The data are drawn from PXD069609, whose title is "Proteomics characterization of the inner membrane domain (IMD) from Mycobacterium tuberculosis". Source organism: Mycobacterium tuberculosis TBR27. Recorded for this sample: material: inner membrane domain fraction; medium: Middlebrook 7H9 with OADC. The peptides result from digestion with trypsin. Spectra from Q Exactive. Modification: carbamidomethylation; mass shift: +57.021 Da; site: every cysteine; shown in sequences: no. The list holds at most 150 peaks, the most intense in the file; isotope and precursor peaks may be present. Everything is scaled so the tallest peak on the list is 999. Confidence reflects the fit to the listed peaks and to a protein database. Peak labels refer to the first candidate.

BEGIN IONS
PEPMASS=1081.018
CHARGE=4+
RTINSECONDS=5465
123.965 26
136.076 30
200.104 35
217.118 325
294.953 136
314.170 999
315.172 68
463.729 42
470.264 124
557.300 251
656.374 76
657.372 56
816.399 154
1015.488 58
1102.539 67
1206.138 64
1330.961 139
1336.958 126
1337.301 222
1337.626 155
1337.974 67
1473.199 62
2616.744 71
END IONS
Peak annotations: y(2)+ +PT (217.118), y(3)+ +P (314.170), y(4)+ +R (470.264), y(5)+ +S (557.300), y(6)+ +V (656.374), y(7)+ +C (816.399), y(9)+ +AQ (1015.488), y(10)+ +S (1102.539), y(8)-H2O++ (463.729), int. AQ (200.104), Imm-Y (136.076), y(3)+ iso1 (315.172), y(6)+ iso1 (657.372)
Best hit: IVADEEEHIDYLETQLELMDKLGEELYSAQCVSRPPT, toss-up, 60%
Neutral mass: 4320.043 Da